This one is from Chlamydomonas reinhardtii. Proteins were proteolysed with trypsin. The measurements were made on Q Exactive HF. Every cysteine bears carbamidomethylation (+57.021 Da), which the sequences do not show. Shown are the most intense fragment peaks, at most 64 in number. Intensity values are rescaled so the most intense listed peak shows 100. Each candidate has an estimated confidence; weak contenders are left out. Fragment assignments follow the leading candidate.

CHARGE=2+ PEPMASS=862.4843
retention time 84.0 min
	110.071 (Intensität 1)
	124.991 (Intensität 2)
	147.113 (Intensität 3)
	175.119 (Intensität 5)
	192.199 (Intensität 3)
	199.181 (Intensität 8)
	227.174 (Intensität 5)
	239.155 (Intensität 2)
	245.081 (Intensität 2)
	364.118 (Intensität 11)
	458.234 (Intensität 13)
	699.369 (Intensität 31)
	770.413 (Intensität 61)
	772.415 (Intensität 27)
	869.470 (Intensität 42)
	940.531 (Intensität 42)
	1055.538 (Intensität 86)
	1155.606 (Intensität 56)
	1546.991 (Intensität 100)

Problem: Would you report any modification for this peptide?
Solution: None.

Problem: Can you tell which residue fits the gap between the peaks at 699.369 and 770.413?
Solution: The match is alanine (A): gap 71.044, residue mass 71.037.

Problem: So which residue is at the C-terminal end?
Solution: Arginine (R).

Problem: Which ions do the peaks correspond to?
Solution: y1 +R = 175.12, y4 +GPE = 458.23, y7 +AAV = 699.37, y8 +A = 770.41, y9 +V = 869.47, y10 +A = 940.53, y11 +D = 1055.54, b2 +LL = 227.17, a2 = 199.18

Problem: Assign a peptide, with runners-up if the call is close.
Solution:
* LLLETVDAVAAAVGPER (prob. 99%)

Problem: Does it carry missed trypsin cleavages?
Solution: There are none.